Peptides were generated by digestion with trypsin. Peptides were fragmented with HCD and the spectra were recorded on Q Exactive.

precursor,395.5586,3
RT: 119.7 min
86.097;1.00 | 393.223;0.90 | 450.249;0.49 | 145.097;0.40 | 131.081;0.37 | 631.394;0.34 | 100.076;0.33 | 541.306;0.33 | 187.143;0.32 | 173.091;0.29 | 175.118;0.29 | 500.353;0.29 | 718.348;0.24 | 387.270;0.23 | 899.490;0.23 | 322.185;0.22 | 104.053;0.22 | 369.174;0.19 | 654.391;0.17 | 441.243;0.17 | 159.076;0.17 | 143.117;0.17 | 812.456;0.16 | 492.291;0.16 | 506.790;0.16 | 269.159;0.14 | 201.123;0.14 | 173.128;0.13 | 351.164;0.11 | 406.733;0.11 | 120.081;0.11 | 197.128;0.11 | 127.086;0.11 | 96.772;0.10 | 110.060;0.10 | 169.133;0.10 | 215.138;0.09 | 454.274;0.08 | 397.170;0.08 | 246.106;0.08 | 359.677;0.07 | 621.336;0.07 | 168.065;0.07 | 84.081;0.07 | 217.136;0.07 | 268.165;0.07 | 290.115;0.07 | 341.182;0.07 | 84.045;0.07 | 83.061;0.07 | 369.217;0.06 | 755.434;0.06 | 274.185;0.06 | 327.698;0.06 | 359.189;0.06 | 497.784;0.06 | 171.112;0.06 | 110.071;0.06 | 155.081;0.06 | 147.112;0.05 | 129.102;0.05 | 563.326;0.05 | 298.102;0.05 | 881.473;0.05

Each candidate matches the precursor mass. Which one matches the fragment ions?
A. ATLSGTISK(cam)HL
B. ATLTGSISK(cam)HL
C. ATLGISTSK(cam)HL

Select A (ATLSGTISK(cam)HL). Matches (b and y ions) = 12 for A, 9 for B and 7 for C.

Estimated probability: 0.90
Ions assigned: y2 +HL at 269.159; y3 +K(cam) at 454.274; y4 +S at 541.306; y5 +I at 654.391; y5++ at 327.698; y6 +T at 755.434; y7 +G at 812.456; y7++ at 406.733; y8 +S at 899.490; y8++ at 450.249; y9++ +L at 506.790; b2 +AT at 173.091; y6-H2O++ at 369.217; y8-H2O at 881.473; y8-H2O++ at 441.243; y9-H2O++ at 497.784; b2-H2O at 155.081; b3-H2O at 268.165; a2 at 145.097; int(SGT) at 246.106; int(TLSG) at 359.189; imm. L/I at 86.097; imm. H at 110.071